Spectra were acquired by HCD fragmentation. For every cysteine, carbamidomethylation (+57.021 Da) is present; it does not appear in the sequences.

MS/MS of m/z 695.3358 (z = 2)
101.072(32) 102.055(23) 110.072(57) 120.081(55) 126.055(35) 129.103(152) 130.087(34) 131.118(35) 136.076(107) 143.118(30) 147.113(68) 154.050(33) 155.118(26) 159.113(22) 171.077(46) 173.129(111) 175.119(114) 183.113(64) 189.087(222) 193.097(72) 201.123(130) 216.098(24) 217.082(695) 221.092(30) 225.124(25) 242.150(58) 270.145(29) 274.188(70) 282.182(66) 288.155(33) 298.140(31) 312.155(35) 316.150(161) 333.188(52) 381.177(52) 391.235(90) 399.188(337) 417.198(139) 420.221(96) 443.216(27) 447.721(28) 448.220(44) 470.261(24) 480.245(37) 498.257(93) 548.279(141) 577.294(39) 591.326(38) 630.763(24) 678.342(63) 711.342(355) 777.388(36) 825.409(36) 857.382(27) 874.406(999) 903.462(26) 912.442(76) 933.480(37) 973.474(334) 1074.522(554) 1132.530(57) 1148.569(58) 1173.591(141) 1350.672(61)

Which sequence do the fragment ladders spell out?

Precursor m/z = 695.3358, charge = 2+, neutral mass = 1388.657 Da.

The y ions, taken from the C-terminus, build up from water plus a proton (19.018):
y1 175.119: +156.101 = R
y3 333.188: +158.069 = possibly A + S, or G + T (order not shown)
y4 420.221: +87.033 = S
y5 548.279: +128.058 = Q
y6 711.342: +163.063 = Y
y7 874.406: +163.064 = Y
y8 973.474: +99.068 = V
y9 1074.522: +101.048 = T
y10 1173.591: +99.069 = V
Last y ion to MH+: 216.07 = possibly D + T, or E + S (order not shown)

b ladder, starting at 1.007 for a proton, read from the N-terminus:
b2 217.082: +216.075 = possibly D + T, or E + S (order not shown)
b3 316.150: +99.068 = V
b4 417.198: +101.048 = T

From these steps alone: {216.075}VTVYYQS{158.069}R.

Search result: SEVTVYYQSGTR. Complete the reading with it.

216.075: SE, 216.075 by calculation
158.069: GT, 158.069 by calculation
Total: 1388.657 Da calculated, 1388.657 Da from the precursor.

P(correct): 99%
Fragment matches:
ion	m/z
y7	874.41
b2	217.08
y9	1074.52
y6	711.34
b4-H2O	399.19
y8	973.47
a2	189.09
b3	316.15
y10	1173.59
y5	548.28
b4	417.20
internal VT	201.12
y1	175.12
internal VT-CO	173.13
immonium Y	136.08
y4	420.22
b5-H2O	498.26
internal VT-H2O	183.11
y3	333.19
a3	288.16
immonium Q	101.07
b3-H2O	298.14
y7-NH3	857.38
internal QS	216.10
immonium E	102.06